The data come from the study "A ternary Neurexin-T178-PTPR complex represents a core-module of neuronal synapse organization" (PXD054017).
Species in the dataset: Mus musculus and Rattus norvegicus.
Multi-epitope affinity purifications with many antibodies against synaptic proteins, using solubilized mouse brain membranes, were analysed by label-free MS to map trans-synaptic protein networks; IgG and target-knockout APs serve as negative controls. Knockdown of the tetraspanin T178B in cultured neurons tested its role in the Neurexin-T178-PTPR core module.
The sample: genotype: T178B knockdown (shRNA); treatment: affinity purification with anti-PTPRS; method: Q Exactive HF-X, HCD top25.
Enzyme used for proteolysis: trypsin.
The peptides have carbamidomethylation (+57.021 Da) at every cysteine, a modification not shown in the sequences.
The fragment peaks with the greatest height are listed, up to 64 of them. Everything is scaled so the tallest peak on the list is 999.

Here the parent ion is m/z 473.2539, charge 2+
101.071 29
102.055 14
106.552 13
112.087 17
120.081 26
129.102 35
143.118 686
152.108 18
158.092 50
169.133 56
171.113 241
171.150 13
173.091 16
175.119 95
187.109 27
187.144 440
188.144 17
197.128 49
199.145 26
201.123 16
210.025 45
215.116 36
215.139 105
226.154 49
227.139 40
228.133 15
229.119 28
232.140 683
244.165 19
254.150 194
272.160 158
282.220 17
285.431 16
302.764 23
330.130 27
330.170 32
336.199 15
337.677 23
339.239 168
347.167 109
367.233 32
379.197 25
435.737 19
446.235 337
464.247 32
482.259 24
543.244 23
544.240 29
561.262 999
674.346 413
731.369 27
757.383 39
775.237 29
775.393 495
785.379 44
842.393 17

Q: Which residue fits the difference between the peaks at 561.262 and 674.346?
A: The gap equals 113.084 and corresponds to leucine or isoleucine (L/I), which has a residue mass of 113.084.

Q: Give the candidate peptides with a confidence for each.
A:
- GLTLDVDGR, probability 99%

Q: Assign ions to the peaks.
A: imm R-NH3 = 112.087; a2 = 143.118; y1-NH3 = 158.092; b2 = 171.113; y1 = 175.119; internal LT-CO = 187.144; internal LT-H2O = 197.128; internal LD-CO = 201.123; y2-NH3 = 215.116; internal LT = 215.139; internal LD = 229.119; y2 = 232.140; a3 = 244.165; b3-H2O = 254.150; b3 = 272.160; internal DVD = 330.130; y6++ = 337.677; y3 = 347.167; b4-H2O = 367.233; y7-H2O++ = 379.197; y8-H2O++ = 435.737; y4 = 446.235; p-H2O++ = 464.247; b5-H2O = 482.259; y5-NH3 = 544.240; y5 = 561.262; y6 = 674.346; y7-H2O = 757.383; y7 = 775.393

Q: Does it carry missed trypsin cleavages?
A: Missed cleavages: none.